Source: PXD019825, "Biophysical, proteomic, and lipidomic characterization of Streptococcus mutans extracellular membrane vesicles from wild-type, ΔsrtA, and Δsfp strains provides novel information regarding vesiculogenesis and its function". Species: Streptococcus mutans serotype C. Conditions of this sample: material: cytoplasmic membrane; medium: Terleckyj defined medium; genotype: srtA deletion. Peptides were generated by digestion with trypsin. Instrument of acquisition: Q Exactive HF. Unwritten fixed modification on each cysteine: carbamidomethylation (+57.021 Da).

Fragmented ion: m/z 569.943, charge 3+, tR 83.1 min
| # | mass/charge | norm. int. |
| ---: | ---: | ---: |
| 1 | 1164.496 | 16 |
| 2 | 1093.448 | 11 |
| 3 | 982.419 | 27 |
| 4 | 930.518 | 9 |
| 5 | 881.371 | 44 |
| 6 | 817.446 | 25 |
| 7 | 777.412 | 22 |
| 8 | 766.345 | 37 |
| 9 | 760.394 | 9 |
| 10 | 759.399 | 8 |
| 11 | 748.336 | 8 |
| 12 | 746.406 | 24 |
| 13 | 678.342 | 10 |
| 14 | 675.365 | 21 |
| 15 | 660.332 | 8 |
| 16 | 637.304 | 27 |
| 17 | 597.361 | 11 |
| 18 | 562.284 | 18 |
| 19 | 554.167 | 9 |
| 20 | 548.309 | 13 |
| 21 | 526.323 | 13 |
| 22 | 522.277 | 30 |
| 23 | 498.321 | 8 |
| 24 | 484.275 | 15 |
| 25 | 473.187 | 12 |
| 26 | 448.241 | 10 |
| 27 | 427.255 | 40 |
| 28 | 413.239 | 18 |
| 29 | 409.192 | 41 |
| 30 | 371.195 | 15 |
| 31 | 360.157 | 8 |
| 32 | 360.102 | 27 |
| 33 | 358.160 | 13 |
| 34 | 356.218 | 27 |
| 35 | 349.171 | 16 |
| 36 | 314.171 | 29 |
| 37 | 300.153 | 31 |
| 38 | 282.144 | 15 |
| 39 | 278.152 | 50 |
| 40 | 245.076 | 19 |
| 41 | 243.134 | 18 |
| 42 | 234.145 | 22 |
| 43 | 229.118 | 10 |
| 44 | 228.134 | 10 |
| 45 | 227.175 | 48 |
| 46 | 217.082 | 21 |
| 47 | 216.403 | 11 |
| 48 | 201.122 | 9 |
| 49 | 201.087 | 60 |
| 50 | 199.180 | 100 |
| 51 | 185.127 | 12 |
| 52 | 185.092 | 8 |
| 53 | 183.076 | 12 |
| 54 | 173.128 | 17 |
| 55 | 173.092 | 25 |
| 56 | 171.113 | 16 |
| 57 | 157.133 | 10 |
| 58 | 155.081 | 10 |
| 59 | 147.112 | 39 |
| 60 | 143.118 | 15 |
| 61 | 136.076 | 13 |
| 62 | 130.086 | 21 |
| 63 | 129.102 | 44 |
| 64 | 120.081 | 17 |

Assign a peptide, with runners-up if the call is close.
* LIEAVAETDEDLMMK (99%)

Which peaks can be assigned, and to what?
129.102 = y1-H2O | 130.086 = y1-NH3 | 143.118 = AV-CO internal | 147.112 = y1 | 171.113 = AV internal | 173.092 = EA-CO internal | 183.076 = EA-H2O internal | 199.180 = a2 | 201.087 = EA internal | 201.122 = DL-CO internal | 217.082 = TD internal | 227.175 = b2 | 229.118 = DL internal | 243.134 = IE internal | 245.076 = DE internal | 278.152 = y2 | 282.144 = EAV-H2O internal | 300.153 = EAV internal | 314.171 = IEA internal | 356.218 = b3 | 358.160 = EDL internal | 360.102 = DED internal | 360.157 = DLM internal | 409.192 = y3 | 413.239 = IEAV internal | 427.255 = b4 | 473.187 = DEDL internal | 522.277 = y4 | 526.323 = b5 | 597.361 = b6 | 637.304 = y5 | 748.336 = y6-H2O | 766.345 = y6 | 881.371 = y7 | 982.419 = y8 | 1093.448 = y9-H2O | 1164.496 = y10-H2O

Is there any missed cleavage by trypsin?
None were missed.

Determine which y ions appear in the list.
y1, y2, y3, y4, y5, y6, y7 and y8.